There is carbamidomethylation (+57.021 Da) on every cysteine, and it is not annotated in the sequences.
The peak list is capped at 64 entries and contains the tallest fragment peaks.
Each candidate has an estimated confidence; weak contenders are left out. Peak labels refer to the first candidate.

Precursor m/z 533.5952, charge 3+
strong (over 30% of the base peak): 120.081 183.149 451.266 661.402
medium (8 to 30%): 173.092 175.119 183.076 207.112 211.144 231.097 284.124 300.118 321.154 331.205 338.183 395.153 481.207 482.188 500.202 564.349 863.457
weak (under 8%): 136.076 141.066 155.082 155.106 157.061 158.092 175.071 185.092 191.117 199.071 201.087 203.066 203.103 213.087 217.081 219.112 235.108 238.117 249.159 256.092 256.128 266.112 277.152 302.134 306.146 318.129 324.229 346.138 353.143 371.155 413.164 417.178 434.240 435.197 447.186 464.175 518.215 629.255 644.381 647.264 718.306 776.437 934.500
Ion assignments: [(120.081, "imm. F"), (136.076, "imm. Y"), (158.092, "y1-17"), (173.092, "a2"), (175.071, "int SD-28"), (175.119, "y1"), (183.076, "b2-18"), (183.149, "int PI-28"), (185.092, "int DP-28"), (191.117, "int FA-28"), (199.071, "int ES-18"), (201.087, "b2"), (203.066, "int SD"), (203.103, "int TE-28"), (207.112, "int SF-28"), (211.144, "int PI"), (213.087, "int DP"), (217.081, "int ES"), (219.112, "int FA"), (231.097, "int TE"), (235.108, "int SF"), (249.159, "int LY-28"), (277.152, "int LY"), (284.124, "b3-18"), (300.118, "int SDP"), (302.134, "b3"), (306.146, "int SFA"), (318.129, "int TES"), (321.154, "y2-17"), (324.229, "int PIL"), (331.205, "y5^2"), (338.183, "y2"), (371.155, "int ASDP"), (413.164, "b4-18"), (434.240, "y3-17"), (451.266, "y3"), (500.202, "b5-18"), (564.349, "y4"), (644.381, "y5-17"), (647.264, "b6-18"), (661.402, "y5"), (718.306, "b7-18"), (863.457, "y7"), (934.500, "y8")]
Interpretation: EATESFASDPILYR
Posterior probability: 0.99
Lower-ranked matches: none
Modified residues: none | Theoretical neutral mass: 1597.7624 Da | Precursor mass error: +0.9 ppm | Share of listed intensity explained: 84% | Cleavages seen: 9 of 13 | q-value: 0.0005 | Measured neutral mass: 1597.764 Da | Order not fixed by the main ion series: E1-A2, E4-F6, S8-D9

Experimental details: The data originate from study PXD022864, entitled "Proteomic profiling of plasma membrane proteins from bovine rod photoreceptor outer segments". Species listed for the study: Bos taurus and Mus musculus. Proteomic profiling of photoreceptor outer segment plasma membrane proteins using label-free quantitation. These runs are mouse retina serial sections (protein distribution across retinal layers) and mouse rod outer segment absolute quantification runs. Protein digestion was performed with trypsin. Mass spectrometer: Q Exactive HF. Fragmentation method: HCD.